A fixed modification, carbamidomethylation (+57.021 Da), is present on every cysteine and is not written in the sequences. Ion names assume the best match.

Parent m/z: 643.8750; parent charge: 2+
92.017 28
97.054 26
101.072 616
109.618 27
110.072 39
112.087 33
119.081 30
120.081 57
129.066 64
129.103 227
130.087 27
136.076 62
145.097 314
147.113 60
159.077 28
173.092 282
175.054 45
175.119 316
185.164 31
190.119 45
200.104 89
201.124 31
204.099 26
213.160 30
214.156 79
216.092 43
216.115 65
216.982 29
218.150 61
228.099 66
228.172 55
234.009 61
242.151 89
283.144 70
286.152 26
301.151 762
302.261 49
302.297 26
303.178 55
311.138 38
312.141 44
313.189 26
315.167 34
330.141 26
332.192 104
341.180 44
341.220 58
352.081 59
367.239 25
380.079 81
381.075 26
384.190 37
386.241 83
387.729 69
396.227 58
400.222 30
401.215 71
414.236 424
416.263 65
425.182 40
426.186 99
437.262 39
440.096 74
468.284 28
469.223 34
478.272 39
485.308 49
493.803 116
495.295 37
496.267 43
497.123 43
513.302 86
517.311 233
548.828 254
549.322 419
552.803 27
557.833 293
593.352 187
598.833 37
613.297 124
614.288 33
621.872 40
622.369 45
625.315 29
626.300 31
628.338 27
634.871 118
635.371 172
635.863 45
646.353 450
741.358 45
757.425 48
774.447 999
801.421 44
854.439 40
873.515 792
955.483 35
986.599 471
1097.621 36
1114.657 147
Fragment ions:
y1 +R 175.119
y2 +Q 303.178
y3 +L 416.263
y4 +T 517.311
y5 +E 646.353
y6 +K 774.447
y6 2+ 387.729
y7 +V 873.515
y7 2+ 437.262
y8 +L 986.599
y8 2+ 493.803
y9 +Q 1114.657
y9 2+ 557.833
y10 2+ +A 593.352
b2 +TA 173.092
b3 +Q 301.151
b4 +L 414.236
b5 +V 513.302
y2-NH3 286.152
y5-H2O 628.338
y5-NH3 2+ 315.167
y6-NH3 757.425
y9-H2O 2+ 548.828
y9-NH3 2+ 549.322
b3-H2O 283.144
b4-H2O 396.227
b5-H2O 495.295
a2 145.097
a4 386.241
a5 485.308
precursor-H2O 2+ 634.871
internal LV-CO 185.164
internal AQ 200.104
internal LV 213.160
internal QL-CO 214.156
internal VK 228.172
internal QL 242.151
internal AQL 313.189
internal QLV 341.220
imm(Q) 101.072
imm(R-NH3) 112.087
precursor-H2O 2+ M+1 635.371
Possible peptides:
  TAQLVKETLQR | 0.99
Calculated monoisotopic mass: 1285.7354 Da | Error: +0.0 ppm | Matched intensity: 75% | Bonds covered: 10 of 10 | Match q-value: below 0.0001 | From protein: ATP synthase subunit beta, chloroplastic (atpB, D1J7B4) | Location: 376-386

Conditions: The analysed material came from Ectocarpus siliculosus. Sample conditions: strain: Ec32; material: histones from isolated nuclei; extract: acid-extracted histones, SDS-PAGE gel band, protease digest. Enzyme: trypsin. These are HCD spectra acquired on Q Exactive HF-X.